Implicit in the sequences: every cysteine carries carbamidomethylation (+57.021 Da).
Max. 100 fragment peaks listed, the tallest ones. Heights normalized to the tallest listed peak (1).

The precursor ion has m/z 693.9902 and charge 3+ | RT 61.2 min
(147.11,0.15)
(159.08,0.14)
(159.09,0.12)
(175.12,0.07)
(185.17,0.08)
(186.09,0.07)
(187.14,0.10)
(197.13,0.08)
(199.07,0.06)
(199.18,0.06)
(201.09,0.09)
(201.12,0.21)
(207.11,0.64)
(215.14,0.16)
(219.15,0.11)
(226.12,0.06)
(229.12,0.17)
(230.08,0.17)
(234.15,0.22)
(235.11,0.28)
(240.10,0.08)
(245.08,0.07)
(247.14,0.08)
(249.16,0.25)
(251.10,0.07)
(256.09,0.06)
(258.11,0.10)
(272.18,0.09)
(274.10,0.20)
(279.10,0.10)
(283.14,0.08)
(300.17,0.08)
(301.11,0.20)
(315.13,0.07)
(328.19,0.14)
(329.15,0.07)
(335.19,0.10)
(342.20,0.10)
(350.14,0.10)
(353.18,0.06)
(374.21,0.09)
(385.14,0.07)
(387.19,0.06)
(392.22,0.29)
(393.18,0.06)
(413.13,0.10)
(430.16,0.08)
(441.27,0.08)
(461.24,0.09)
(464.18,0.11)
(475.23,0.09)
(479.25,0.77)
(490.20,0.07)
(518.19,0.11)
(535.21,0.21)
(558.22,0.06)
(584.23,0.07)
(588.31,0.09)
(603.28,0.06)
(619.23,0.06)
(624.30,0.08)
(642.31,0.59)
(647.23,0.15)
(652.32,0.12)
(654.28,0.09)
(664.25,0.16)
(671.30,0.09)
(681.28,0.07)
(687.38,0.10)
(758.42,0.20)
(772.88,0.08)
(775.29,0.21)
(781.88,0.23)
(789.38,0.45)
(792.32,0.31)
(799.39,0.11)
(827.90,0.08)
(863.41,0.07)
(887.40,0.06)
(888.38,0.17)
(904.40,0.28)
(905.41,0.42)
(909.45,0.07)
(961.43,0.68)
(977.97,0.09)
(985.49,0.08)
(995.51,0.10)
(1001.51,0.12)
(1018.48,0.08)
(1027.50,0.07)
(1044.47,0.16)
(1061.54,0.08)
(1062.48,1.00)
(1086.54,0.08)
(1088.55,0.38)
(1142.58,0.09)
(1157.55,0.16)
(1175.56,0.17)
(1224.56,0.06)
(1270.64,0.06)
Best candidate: AYDNAEQLLTGDFYSGTSK
Estimated probability: 99%
Next best: -
Chemical formula: C91H134N22O34; Mass error: +2.6 ppm; Backbone bonds with an ion: 17 of 18; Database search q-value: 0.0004; Precursor neutral mass: 2078.949 Da; Residues the ladder does not order: A1-Y2
Peak identities: 1062.48 = y10, 479.25 = y5, 961.43 = y9, 207.11 = a2, 642.31 = y6, 789.38 = y7, 905.41 = b8, 792.32 = b7, 392.22 = y4, 235.11 = b2, 904.40 = y8, 234.15 = y2, 535.21 = b5, 775.29 = b7-NH3, 274.10 = int(TGD), 301.11 = int(DNA), 1175.56 = y11, 888.38 = b8-NH3, 230.08 = int(DN), 215.14 = int(LT), 1157.55 = y11-H2O, 1044.47 = y10-H2O, 664.25 = b6, 647.23 = b6-NH3, 147.11 = y1, 159.08 = int(TG), 159.09 = y3-H2O++, 518.19 = b5-NH3, 464.18 = b4, 350.14 = b3, 258.11 = int(EQ), 187.14 = int(LT-CO), 335.19 = y3, 279.10 = int(YD), 374.21 = y4-H2O, 201.09 = int(AE), 461.24 = y5-H2O, 240.10 = int(EQ-H2O), 197.13 = int(LT-H2O), 624.30 = y6-H2O, 1018.48 = b9, 430.16 = int(DNAE), 315.13 = int(NAE), 329.15 = int(AEQ), 251.10 = int(YS), 186.09 = int(NA), 1270.64 = y12-H2O, 887.40 = b8-H2O, 256.09 = int(TGD-H2O)

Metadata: Digestion protease: trypsin. The data were collected using HCD fragmentation.